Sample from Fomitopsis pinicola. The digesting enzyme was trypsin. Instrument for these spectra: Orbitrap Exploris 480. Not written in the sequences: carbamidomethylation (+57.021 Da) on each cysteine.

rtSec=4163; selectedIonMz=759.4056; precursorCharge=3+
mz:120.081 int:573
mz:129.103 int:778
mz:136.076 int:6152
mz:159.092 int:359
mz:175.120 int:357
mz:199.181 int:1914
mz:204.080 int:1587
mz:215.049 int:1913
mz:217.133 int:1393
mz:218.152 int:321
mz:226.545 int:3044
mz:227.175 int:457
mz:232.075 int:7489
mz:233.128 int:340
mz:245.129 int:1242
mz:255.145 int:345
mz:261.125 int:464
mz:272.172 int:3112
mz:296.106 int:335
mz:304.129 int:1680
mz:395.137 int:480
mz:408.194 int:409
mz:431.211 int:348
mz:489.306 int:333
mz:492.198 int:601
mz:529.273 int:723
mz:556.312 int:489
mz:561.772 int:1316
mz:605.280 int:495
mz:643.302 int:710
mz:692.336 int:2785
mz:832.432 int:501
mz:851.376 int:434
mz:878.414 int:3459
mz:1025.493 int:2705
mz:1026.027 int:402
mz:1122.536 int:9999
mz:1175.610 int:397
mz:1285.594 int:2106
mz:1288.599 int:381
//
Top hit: LIDTGIGMTKADMVNNLGTIAK
Confidence: doubtful
Next best: IIDTGIGMTKADMVNNLGTIAK, doubtful
The I/L forms fit the peaks equally well.
Observed mass: 2275.195 Da
Peak annotations for the first candidate:
- 218.152: y2
- 489.306: y5
- 1175.610: y11
- 832.432: y16++
- 227.175: b2
- 129.103: y1-H2O
- 199.181: a2
Likely co-fragmented peptide: ACYPFWYQEPR, charge 2, m/z 758.84; its peaks: y1 175.120, b2 232.075, y2 272.172, b3 395.137, y4 529.273, y5 692.336, y6 878.414, y7 1025.493, y8 1122.536